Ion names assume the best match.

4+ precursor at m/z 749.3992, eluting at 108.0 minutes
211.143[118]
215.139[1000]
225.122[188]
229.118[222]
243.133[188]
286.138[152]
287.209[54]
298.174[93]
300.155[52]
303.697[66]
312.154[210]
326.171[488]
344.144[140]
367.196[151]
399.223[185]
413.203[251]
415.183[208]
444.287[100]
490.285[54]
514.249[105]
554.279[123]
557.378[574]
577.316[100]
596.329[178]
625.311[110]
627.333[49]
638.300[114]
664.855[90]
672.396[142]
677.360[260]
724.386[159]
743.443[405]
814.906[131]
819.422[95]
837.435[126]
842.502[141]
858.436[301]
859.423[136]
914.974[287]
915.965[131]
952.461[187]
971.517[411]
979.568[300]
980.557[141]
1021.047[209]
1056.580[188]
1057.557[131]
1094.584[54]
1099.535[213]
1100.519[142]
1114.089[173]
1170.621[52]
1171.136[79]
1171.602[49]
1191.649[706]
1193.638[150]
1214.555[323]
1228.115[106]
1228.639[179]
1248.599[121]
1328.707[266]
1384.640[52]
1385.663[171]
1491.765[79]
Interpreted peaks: 211.143 internal PL; 215.139 a2; 225.122 b2-H2O; 229.118 internal LD; 243.133 b2; 286.138 internal DAV; 298.174 internal ISP; 300.155 internal LDA; 312.154 b3-H2O; 326.171 internal PLD; 344.144 internal DLD; 413.203 internal SPLD; 415.183 internal DLDA; 444.287 y4; 490.285 y9²⁺; 554.279 internal PLDLD; 557.378 y5; 596.329 y11²⁺; 664.855 y12²⁺; 672.396 y6; 743.443 y7; 814.906 y14²⁺; 842.502 y8; 858.436 y15²⁺; 914.974 y16²⁺; 971.517 y17²⁺; 979.568 y9; 1021.047 y18²⁺; 1056.580 y19²⁺; 1094.584 y10; 1114.089 y20²⁺; 1170.621 y21²⁺; 1191.649 y11; 1328.707 y12; 1491.765 y13
Candidates:
1) EISPLDLDAVIISHYHPDHVADLGVLR (0.99)
Mods: none
Formula: C135H212N36O41
Precursor mass error: +2.2 ppm
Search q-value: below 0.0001
Protein match: MBL fold metallo-hydrolase (IGS65_006335, A0AAX1K0V8)
Location: 47-73
Observed mass: 2993.568 Da
Order not fixed by the main ion series: E1-I2, S3-D6, G24-R27
Another precursor seems to contribute: LGIDFDDLELYGK (2+), giving 367.196 y3; 399.223 b4; 837.435 y7; 952.461 y8; 1099.535 y9; 1214.555 y10

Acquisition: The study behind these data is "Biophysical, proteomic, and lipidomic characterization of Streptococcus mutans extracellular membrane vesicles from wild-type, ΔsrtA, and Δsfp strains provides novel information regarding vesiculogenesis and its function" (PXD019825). The sample analysed here came from Streptococcus mutans serotype C. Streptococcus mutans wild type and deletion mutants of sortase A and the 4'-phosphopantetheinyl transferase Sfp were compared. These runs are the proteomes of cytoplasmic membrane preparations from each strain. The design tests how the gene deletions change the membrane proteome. Enzyme used for proteolysis: trypsin. Measurements were performed with Q Exactive HF as the instrument.